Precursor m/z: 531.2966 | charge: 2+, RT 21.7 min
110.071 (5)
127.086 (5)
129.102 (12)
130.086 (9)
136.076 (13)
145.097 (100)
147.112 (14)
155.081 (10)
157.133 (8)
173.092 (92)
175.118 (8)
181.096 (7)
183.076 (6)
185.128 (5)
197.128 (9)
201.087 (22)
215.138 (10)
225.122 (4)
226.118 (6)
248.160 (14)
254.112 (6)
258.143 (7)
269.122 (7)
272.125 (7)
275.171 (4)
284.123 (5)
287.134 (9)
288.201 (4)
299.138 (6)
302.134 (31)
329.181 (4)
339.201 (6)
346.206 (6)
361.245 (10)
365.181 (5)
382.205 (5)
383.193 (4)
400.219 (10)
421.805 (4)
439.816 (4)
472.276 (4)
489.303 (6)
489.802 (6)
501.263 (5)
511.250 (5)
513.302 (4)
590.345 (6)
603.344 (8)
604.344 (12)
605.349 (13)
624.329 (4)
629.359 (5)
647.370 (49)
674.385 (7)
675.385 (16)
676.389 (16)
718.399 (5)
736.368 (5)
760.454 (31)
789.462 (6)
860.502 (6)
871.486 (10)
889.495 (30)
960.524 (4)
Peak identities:
y(1) 147.11
y(2) 248.16
y(3) 361.25
y(4) 489.30
y(5) 590.35
y(6) 647.37
y(7) 760.45
y(8) 889.50
y(9) 960.52
b(2) 173.09
b(3) 302.13
y(1)-H2O 129.10
y(1)-NH3 130.09
y(4)-NH3 472.28
y(6)-H2O 629.36
y(8)-H2O 871.49
b(2)-H2O 155.08
b(3)-H2O 284.12
a(2) 145.10
internal AE-H2O 183.08
internal LT-H2O 197.13
internal AE 201.09
internal LT 215.14
internal GTQ-H2O 269.12
internal GTQ 287.13
internal LGTQ 400.22
Proposed peptide: TAELGTQLTK (confidence 0.99)
PTMs: none
Chemical formula: C45H80N12O17
Precursor error: +2.1 ppm
Backbone bonds with an ion: 9 of 9
Order not shown by the fragments: none

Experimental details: The proteins had been digested by trypsin. Which instrument and fragmentation? Q Exactive and HCD.